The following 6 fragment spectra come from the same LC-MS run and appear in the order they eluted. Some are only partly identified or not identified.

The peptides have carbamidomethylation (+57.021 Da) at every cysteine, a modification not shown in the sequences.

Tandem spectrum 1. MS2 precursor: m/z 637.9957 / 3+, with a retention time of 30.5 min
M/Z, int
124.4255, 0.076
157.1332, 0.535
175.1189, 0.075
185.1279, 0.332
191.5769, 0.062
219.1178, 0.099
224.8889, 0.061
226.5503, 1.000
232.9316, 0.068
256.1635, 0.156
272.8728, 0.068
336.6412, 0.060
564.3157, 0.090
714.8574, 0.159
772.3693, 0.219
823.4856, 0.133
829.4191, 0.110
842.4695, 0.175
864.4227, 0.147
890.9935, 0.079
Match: AIALDGTCTGEHGVGLGKR 90%
Chemical formula: C79H134N26O27S; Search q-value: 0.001; Precursor neutral mass: 1910.965 Da; Order not fixed by the main ion series: A1-I2, G6-E11, H12-K18
Matched peaks: 175.1189 is y(1) +R, 823.4856 is y(8), 714.8574 is y(14)++, 772.3693 is y(15)++ +D, 864.4227 is y(17)++ +AL, 185.1279 is b(2) +AI, 256.1635 is b(3) +A, 157.1332 is a(2)

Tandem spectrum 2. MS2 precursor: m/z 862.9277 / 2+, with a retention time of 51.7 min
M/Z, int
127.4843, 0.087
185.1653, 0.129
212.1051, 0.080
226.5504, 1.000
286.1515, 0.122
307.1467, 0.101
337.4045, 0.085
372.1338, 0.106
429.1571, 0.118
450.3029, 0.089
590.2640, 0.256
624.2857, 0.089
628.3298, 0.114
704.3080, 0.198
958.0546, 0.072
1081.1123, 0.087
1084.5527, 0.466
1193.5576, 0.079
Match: LVGPNCPGIINPEGCK 90%
Chemical formula: C73H121N21O23S2; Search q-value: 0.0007; Precursor neutral mass: 1723.841 Da; Order not fixed by the main ion series: L1-C6, P7-I10, P12-G14, C15-K16
Matched peaks: 307.1467 is y(2) +CK, 590.2640 is y(5) +PEG, 704.3080 is y(6) +N, 1084.5527 is y(10), 624.2857 is b(6)-NH3, 185.1653 is a(2), 372.1338 is internal PNC, 429.1571 is internal GPNC

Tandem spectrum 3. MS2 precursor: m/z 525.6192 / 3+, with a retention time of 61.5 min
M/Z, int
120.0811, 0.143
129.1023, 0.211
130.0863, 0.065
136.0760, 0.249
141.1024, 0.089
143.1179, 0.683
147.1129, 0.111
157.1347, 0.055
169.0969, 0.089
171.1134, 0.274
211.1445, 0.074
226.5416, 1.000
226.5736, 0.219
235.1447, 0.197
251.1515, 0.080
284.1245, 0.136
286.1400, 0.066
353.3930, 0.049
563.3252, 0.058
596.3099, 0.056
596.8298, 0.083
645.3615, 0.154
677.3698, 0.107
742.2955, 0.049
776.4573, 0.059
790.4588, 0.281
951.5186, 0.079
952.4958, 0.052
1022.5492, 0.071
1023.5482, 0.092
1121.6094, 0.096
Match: GLDPAVADKIGEYVK 99%
Chemical formula: C71H115N17O23; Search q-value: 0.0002; Precursor neutral mass: 1573.836 Da; Order not fixed by the main ion series: G1-L2, D8-V14
Matched peaks: 147.1129 is y(1) +K, 951.5186 is y(8), 1022.5492 is y(9) +A, 1121.6094 is y(10) +V, 596.8298 is y(11)++ +A, 645.3615 is y(12)++ +P, 171.1134 is b(2) +GL, 286.1400 is b(3) +D, 129.1023 is y(1)-H2O, 130.0863 is y(1)-NH3, 143.1179 is a(2), 284.1245 is internal DPA, 136.0760 is imm Y, 1023.5482 is y(9) 13C

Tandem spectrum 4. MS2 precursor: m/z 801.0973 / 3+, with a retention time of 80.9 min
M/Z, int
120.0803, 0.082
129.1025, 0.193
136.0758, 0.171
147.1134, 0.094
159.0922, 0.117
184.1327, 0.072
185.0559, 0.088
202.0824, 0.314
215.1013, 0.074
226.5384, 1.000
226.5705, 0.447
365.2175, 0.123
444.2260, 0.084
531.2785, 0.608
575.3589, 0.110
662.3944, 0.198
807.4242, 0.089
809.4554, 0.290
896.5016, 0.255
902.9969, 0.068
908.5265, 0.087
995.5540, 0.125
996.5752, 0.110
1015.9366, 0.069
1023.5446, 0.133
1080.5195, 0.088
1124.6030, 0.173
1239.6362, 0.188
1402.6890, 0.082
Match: GSWLKPGAVVIDVGTNYIPDATK 90%
Chemical formula: C110H173N27O33; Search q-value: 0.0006; Precursor neutral mass: 2400.270 Da; Order not fixed by the main ion series: G1-L4, K5-V9, V10-N16, Y17-I18, P19-T22
Matched peaks: 147.1134 is y(1) +K, 531.2785 is y(5), 807.4242 is y(7) +YI, 444.2260 is b(4), 896.5016 is b(9), 129.1025 is y(1)-H2O, 136.0758 is imm Y, 159.0922 is imm W

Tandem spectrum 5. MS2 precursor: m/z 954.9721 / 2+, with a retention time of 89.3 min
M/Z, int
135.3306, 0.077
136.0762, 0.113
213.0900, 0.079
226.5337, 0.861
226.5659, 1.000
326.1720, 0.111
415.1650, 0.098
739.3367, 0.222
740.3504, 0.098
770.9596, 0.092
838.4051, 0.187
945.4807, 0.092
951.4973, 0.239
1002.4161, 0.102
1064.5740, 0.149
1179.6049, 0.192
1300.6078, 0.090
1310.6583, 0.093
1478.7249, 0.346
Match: ETLSPAMDILVSSNFER 90%
Chemical formula: C82H133N21O29S; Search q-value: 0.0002; Precursor neutral mass: 1907.930 Da; Order not fixed by the main ion series: E1-S4, P5-A6, S12-R17
Matched peaks: 739.3367 is y(6), 838.4051 is y(7) +V, 951.4973 is y(8) +L, 1064.5740 is y(9) +I, 1179.6049 is y(10) +D, 1310.6583 is y(11) +M, 1478.7249 is y(13) +PA, 213.0900 is b(2)-H2O, 326.1720 is b(3)-H2O, 415.1650 is internal PAMD

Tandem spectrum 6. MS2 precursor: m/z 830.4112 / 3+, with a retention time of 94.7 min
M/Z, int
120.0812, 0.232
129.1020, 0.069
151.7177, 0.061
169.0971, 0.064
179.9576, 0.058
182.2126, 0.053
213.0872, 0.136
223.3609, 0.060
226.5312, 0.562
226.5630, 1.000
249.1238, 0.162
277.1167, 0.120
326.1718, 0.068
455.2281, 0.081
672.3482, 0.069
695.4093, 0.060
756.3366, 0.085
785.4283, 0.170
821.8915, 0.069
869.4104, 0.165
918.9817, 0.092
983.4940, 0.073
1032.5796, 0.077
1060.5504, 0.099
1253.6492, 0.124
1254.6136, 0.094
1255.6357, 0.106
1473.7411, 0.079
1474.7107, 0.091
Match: EFLTEPDLAGYSALIIDEAHER 60%
Precursor neutral mass: 2488.212 Da
Matched peaks: 756.3366 is y(6), 869.4104 is y(7) +I, 1253.6492 is y(11), 1473.7411 is y(13) +GY, 277.1167 is b(2) +EF, 249.1238 is a(2), 326.1718 is internal PDL, 120.0812 is imm F

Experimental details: This sample is of Fomitopsis pinicola origin. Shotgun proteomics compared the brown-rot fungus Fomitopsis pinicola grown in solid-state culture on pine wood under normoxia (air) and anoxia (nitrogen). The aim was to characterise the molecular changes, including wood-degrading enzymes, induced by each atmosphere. Protein digestion was performed with trypsin. Acquisition instrument: Orbitrap Exploris 480.